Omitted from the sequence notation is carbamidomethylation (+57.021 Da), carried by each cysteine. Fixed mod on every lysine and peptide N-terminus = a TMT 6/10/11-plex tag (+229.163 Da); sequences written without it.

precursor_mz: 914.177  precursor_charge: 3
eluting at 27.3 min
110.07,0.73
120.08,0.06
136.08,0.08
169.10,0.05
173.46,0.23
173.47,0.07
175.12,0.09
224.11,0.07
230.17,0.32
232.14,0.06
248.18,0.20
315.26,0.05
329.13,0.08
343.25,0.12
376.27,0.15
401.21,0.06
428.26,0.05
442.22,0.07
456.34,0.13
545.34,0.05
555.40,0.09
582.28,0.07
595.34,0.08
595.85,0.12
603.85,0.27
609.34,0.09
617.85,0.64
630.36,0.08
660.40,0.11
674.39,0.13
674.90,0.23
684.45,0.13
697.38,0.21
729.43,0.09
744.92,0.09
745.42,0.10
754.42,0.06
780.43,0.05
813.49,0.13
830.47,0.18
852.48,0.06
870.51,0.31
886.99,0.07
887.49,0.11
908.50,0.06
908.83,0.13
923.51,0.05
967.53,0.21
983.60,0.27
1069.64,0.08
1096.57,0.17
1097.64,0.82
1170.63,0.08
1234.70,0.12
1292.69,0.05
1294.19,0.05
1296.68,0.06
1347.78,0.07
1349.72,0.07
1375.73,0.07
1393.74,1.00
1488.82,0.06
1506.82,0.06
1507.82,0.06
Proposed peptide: LLVEEGLNHLPTVEHTVTTPVGR
Confidence in the match: near certain, 99%
Modified residues: only the fixed ones
Molecular formula: C119[13C]4H203N32[15N]O37
Explained intensity: 73%
Bonds covered: 19 of 22
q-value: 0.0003
Protein match: uracil phosphoribosyltransferase (CTHT_0028000, G0S7F9)
Stretches of unproven order: T12-V13, P20-V21
Identified fragments:
110.07,immonium H
175.12,y1
230.17,cleaved tag
232.14,y2
315.26,a1
343.25,b1
428.26,y4
456.34,b2
555.40,b3
609.34,b9-NH3++
617.85,b9++
630.36,y6
674.39,b10++
684.45,b4
697.38,y13++
729.43,y7
744.92,y14-H2O++
745.42,y14-H2O++ isotope
813.49,b5
830.47,y8
870.51,b6
887.49,b14++
908.50,parent-NH3+++
908.83,parent-NH3+++ isotope
967.53,y9
983.60,b7
1069.64,a8
1096.57,y10
1097.64,b8
1234.70,b9
1296.68,y12
1347.78,b10
1375.73,y13-H2O
1393.74,y13
1488.82,y14-H2O
1506.82,y14
1507.82,y14 isotope

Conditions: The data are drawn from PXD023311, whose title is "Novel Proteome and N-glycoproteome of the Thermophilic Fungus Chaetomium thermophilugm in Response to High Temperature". Sample from Thermochaetoides thermophila. Sample conditions: strain: CGMCC 3.17990; material: mycelium; medium: CCM medium; time: 3 days growth; temperature: 30, 50 and 55 °C mixed in one TMT set; fraction: 6. Digestion of the proteins employed trypsin. Fragmentation: HCD; instrument: Q Exactive Plus.